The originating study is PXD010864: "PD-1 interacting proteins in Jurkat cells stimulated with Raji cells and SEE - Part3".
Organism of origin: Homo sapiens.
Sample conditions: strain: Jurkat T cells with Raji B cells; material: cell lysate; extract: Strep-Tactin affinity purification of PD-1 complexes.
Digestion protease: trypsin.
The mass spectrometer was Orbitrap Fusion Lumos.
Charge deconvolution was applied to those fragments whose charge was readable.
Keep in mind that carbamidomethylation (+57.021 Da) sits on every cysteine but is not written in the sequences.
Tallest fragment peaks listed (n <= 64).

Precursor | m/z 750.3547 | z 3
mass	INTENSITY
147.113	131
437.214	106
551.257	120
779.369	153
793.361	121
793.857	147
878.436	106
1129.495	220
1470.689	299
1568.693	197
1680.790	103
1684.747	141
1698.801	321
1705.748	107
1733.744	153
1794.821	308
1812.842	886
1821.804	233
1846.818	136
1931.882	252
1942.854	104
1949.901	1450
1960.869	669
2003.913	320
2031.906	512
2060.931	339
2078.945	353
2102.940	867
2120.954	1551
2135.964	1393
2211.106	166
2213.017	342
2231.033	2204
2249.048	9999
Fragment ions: 147.11 y1 +K; 1470.69 y13; 793.36 y14(2+) +D; 1698.80 y15 +I; 1812.84 y16 +N; 1949.90 y17 +H; 2078.95 y18 +E; 2135.96 y19 +G; 437.21 b4; 551.26 b5 +N; 779.37 b7 +ID; 878.44 b8 +V; 1733.74 b15; 1846.82 b16 +I; 1960.87 b17 +N; 2031.91 b18 +A; 2102.94 b19 +A; 1680.79 y15-18; 1794.82 y16-18; 1931.88 y17-18; 2060.93 y18-18; 1942.85 b17-18; 1705.75 a15; 2003.91 a18; 2249.05 precursor; 793.86 y14(2+) iso1
Putative peptide: LGEHNIDVLEGNEQFINAAK, carrying a calcium ion in place of two protons (+37.947 Da) at an undetermined site
Assignment confidence: very likely, 90%
Next best: n/a
From protein: Trypsin (P00761); Residues: 58-77; Organism: Sus scrofa; Measured neutral mass: 2248.042 Da